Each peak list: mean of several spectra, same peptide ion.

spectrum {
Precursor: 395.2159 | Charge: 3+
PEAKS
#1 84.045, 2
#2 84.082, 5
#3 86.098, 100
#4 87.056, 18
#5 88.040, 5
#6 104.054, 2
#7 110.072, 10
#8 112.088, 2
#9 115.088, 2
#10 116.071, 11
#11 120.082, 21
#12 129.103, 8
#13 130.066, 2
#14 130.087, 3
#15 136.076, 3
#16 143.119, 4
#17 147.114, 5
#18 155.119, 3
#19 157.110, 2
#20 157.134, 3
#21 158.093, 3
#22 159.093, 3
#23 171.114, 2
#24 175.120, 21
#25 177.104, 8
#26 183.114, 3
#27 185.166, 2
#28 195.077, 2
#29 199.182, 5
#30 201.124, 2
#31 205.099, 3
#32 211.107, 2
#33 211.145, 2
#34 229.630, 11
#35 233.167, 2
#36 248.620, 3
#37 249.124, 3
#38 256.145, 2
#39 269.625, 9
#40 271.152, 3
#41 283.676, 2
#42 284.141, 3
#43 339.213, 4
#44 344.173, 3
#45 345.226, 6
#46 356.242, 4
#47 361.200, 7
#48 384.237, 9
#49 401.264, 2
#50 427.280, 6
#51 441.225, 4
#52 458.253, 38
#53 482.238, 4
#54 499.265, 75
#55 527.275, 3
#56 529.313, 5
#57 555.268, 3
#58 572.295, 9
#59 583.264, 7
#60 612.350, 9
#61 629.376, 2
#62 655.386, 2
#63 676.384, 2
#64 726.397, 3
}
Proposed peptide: RGGLDINPWR
Confidence: 99%
PTMs: none; Chemical formula: C52H82N18O14; Theoretical neutral mass: 1182.6258 Da; Intensity explained: 67%; From protein: NADPH-dependent 7-cyano-7-deazaguanine reductase (queF, Q46920); Residues: 258-267; Protein's organism: Escherichia coli; Residues whose order the peaks leave open: R1-G3
Identified fragments: imm(L/I) (86.098); b5 (499.265); y3 (458.253); y1 (175.120); imm(N) (87.056); y3^2 (229.630); y4 (572.295); b4 (384.237); b6 (612.350); y2 (361.200); imm(D) (88.040); b5-NH3 (482.238); y3-NH3 (441.225); a4 (356.242); internal-GL-CO (143.119); y2-NH3 (344.173); b3 (271.152); imm(W) (159.093); internal-PW (284.141); b7 (726.397); y1-NH3 (158.093); y4-NH3 (555.268); imm(R-NH3) (112.088); y1-H2O (157.110); internal-GL (171.114); internal-PW-CO (256.145)

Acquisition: The sample originates from Escherichia coli. Fragment ions were generated by HCD.